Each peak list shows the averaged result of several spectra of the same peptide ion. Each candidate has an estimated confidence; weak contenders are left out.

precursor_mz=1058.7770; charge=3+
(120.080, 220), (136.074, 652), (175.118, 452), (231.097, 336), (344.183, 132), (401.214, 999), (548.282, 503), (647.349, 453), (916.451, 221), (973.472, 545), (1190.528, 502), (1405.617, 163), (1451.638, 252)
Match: TEAPYC(cam)GPSSYNQGQESGAGC(cam)GPGDVFPER
Confidence: strong
Modified residues: carbamidomethylation on C6 and carbamidomethylation on C21
Formula: C132H192N38O50S2
From protein: Keratinocyte proline-rich protein (KPRP, Q5T749)
Residues: 525-554
Protein's organism: Homo sapiens
Order not shown by the fragments: T1-E2, A3-E16, S17-A19, G20-C21, P23-D25, P28-E29
Fragment ions: 120.080 is Imm-F, 136.074 is Imm-Y, 175.118 is y1, 231.097 is b2, 401.214 is y3, 548.282 is y4, 647.349 is y5, 916.451 is y8, 973.472 is y9, 1190.528 is y11, 1405.617 is y14

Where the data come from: Organism: Homo sapiens. Fragmentation type: HCD.